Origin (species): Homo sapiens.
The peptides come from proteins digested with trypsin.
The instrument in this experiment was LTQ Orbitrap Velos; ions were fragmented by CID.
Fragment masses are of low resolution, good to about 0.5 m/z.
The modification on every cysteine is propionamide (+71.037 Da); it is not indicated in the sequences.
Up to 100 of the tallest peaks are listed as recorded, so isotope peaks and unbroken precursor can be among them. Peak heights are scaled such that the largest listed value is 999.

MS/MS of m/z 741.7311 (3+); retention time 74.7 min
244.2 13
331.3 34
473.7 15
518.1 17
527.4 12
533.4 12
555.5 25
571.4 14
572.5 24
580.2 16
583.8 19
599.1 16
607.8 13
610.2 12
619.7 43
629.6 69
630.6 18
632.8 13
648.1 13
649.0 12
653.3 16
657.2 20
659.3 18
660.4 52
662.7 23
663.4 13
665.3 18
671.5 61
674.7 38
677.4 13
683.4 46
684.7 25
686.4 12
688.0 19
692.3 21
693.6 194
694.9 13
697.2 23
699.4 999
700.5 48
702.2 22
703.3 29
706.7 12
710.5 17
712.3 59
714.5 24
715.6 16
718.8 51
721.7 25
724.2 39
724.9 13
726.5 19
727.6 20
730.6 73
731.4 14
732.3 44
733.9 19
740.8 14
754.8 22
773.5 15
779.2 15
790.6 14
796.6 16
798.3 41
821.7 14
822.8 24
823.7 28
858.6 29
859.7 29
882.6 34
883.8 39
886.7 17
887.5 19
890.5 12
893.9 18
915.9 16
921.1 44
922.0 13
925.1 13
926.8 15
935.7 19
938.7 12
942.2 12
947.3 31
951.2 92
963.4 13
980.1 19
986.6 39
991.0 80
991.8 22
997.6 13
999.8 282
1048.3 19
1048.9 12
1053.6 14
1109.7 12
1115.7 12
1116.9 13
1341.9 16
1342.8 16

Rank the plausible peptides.
#1 AGPPPLVHIPEEGAQTGAGLSPK (0.99)

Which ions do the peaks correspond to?
331.3: y3, 572.5: y6, 629.6: y7, 630.6: y7 isotope, 671.5: y14++, 683.4: b14++, 699.4: y21+++, 730.6: y8, 731.4: y8 isotope, 798.3: b16++, 858.6: y9, 882.6: b9, 947.3: b20++, 951.2: y19++, 986.6: y11, 999.8: y20++